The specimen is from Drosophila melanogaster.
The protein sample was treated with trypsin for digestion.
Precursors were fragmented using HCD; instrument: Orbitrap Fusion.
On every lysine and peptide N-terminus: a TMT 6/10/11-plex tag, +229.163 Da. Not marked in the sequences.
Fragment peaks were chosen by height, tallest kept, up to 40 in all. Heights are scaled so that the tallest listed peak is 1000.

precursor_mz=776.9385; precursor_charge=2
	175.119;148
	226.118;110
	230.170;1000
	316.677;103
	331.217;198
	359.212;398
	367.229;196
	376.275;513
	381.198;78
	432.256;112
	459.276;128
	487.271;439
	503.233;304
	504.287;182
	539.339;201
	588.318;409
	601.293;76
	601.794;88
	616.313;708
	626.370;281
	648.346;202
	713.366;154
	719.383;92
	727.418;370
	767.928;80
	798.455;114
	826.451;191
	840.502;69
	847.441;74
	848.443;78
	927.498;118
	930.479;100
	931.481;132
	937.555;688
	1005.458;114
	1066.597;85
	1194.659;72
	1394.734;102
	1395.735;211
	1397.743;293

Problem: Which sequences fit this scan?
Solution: EQEPITSYK (firm)

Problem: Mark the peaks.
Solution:
- tag ion, 230.17
- a1, 331.22
- b1, 359.21
- y1, 376.28
- a2, 459.28
- b2, 487.27
- y2, 539.34
- a3, 588.32
- b3, 616.31
- y3, 626.37
- b4, 713.37
- y4, 727.42
- prec-H2O++, 767.93
- a5, 798.46
- b5, 826.45
- y5, 840.50
- b6, 927.50
- y6, 937.56
- y7, 1066.60
- y8, 1194.66